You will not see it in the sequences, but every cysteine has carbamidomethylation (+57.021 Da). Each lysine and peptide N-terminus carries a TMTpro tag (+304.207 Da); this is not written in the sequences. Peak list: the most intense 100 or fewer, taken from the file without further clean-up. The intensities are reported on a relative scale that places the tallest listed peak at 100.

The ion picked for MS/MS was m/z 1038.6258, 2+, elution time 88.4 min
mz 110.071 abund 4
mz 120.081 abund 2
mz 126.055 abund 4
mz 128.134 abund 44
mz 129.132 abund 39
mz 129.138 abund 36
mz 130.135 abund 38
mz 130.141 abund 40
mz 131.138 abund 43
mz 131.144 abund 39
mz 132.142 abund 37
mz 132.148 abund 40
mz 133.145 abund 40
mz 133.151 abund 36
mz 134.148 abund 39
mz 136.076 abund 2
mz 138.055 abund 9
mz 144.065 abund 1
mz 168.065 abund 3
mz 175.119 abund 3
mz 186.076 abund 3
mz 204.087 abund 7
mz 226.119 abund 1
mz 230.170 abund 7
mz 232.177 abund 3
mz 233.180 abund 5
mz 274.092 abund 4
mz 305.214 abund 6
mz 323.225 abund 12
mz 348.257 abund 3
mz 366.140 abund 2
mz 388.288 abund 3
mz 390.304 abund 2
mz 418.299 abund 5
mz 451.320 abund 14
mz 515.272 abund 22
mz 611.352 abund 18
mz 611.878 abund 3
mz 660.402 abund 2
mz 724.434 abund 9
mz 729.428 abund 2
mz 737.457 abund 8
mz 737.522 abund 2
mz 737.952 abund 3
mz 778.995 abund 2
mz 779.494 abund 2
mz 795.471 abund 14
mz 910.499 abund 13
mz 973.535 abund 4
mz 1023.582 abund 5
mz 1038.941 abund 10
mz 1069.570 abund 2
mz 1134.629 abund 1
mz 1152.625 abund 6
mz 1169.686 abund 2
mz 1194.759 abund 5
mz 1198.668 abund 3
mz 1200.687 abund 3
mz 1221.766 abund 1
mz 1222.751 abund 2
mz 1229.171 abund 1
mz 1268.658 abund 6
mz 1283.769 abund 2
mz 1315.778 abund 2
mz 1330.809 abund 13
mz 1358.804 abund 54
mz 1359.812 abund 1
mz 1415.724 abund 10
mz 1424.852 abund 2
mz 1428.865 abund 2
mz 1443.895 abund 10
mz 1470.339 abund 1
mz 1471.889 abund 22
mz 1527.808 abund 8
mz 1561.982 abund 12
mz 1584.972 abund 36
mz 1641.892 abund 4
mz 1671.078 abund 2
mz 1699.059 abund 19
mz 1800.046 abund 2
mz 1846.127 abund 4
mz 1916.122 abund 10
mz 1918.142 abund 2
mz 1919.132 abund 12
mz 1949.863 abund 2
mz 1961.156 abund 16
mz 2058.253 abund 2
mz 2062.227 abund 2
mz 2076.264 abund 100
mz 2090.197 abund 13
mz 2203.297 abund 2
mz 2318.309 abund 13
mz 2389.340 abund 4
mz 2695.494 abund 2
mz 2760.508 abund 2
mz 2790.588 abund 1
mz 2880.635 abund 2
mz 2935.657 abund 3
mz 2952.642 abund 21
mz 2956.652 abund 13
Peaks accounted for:
ion	m/z
y1	175.119
y4	515.272
b1	737.522
b8	1561.982
intact tag	305.214
tag reporter	128.134
tag reporter	129.132
tag reporter	129.138
tag reporter	130.135
tag reporter	130.141
tag reporter	131.138
tag reporter	131.144
tag reporter	132.142
tag reporter	132.148
tag reporter	133.145
tag reporter	133.151
tag reporter	134.148
Peptide matches:
1. KLEQLLLDGPWR	probable
Error: -0.9 ppm
Share of listed intensity explained: 45%
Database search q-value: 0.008
Species: Rattus norvegicus
Observed mass: 2075.237 Da

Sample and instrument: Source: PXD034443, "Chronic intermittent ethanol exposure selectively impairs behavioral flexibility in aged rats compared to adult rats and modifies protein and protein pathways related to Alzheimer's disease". The specimen is from Rattus norvegicus. Sample details: material: hippocampus; time: aged (70 weeks old at start); tmt mix: ethanol gavage and water gavage rats; fraction: 18. Proteolysis was carried out with trypsin. MS instrument: Q Exactive HF.